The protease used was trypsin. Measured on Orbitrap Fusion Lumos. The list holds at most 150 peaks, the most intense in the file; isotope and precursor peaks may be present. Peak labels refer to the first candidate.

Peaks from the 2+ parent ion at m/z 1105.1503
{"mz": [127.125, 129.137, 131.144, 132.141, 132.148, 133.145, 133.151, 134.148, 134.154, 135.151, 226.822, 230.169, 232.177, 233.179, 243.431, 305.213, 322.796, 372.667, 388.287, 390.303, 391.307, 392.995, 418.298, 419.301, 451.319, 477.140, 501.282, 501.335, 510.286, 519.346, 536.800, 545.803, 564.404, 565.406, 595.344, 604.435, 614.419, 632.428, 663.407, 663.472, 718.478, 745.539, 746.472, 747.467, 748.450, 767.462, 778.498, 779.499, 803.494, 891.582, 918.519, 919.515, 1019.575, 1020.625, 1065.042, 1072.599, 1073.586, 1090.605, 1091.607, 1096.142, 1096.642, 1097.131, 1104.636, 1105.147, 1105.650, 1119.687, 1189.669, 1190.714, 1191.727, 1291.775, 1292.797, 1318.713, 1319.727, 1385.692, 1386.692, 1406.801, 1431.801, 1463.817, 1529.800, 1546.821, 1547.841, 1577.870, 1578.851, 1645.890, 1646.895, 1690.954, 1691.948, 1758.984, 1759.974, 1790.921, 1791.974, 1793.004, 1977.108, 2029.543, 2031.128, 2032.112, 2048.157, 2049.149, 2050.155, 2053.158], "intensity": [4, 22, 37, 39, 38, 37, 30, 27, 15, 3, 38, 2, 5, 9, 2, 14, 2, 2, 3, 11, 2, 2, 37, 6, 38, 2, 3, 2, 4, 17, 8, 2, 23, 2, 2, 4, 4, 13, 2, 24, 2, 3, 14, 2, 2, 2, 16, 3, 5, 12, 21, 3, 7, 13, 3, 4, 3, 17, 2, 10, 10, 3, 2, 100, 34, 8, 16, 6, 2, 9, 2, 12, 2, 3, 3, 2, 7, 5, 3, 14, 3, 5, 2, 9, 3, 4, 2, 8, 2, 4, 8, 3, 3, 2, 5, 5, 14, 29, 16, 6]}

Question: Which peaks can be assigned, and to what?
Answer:
y1 451.32
y2 564.40
y3 663.47
y4 778.50
y5 891.58
y6 1020.63
y7 1119.69
y9 1291.78
y10 1406.80
y11 1463.82
y12 1577.87
y13 1690.95
b1 418.30
b2 519.35
b3 632.43
b4 746.47
b5 803.49
b6 918.52
b7 1019.58
b8 1090.61
b9 1189.67
b10 1318.71
b11 1431.80
b12 1546.82
b13 1645.89
b14 1758.98
b2-H2O 501.34
b3-H2O 614.42
b8-H2O 1072.60
b8-NH3 1073.59
b12-NH3 1529.80
a1 390.30
a3 604.44
a4 718.48
prec-H2O^2+ 1096.14
prec^2+ 1105.15
intact tag 305.21
reporter ion 127.13
reporter ion 129.14
reporter ion 131.14
reporter ion 132.14
reporter ion 132.15
reporter ion 133.15
reporter ion 133.15
reporter ion 134.15
reporter ion 134.15
reporter ion 135.15
a1 M+1 391.31
b1 M+1 419.30
y2 M+1 565.41
y4 M+1 779.50
b6 M+1 919.52
b8 M+1 1091.61
prec-H2O^2+ M+1 1096.64
prec^2+ M+1 1105.65
b10 M+1 1319.73
b13 M+1 1646.90
y13 M+1 1691.95
b14 M+1 1759.97

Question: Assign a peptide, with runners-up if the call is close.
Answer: (tmtpro)-LTLNGDTAVELDVLK(tmtpro) (0.99)

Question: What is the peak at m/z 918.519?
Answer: The signal at m/z 918.519 is annotated b6: the first 6 residues (LTLNGD), charge 1+.